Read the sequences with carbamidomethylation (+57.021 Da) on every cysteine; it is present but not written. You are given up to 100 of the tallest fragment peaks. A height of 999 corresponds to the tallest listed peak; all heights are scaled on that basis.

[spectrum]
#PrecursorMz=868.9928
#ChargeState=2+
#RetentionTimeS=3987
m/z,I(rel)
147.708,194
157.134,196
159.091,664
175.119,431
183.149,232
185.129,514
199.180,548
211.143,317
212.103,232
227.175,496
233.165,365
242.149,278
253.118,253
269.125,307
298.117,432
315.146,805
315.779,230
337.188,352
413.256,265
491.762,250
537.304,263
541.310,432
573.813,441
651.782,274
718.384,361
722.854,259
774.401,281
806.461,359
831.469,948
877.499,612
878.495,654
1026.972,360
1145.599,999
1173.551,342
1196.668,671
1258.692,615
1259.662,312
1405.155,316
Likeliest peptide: LIWQPPAAPNGIILAY
Probability correct: 99%
Also possible: nothing close
Calculated monoisotopic mass: 1735.9661 Da | Precursor error: +2.8 ppm | Intensity explained: 48% | Cleavages seen: 8 of 15 | Protein: Protein sidekick-2 (SDK2, Q58EX2) | Organism: Homo sapiens | Residues whose order the peaks leave open: P5-A7, P9-G11, A15-Y16
Matched peaks: 253.118: y2 | 1196.668: y12 | 227.175: b2 | 413.256: b3 | 541.310: b4 | 806.461: b7 | 877.499: b8 | 1145.599: b11 | 1258.692: b12 | 718.384: b6-NH3 | 199.180: a2 | 269.125: int. PNG | 337.188: int. PPAA | 159.091: imm. W | 878.495: b8 M+1

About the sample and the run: Organism of origin: Homo sapiens. The sample: strain: HEK-293T; material: cells; genotype: Flag empty vector; treatment: anti-Flag immunoprecipitation; time: 48 h after transfection; extract: Flag M2-agarose pull-down, SDS-PAGE. Cleavage enzyme: trypsin. The spectra come from Orbitrap Fusion Lumos, and fragmentation was by HCD.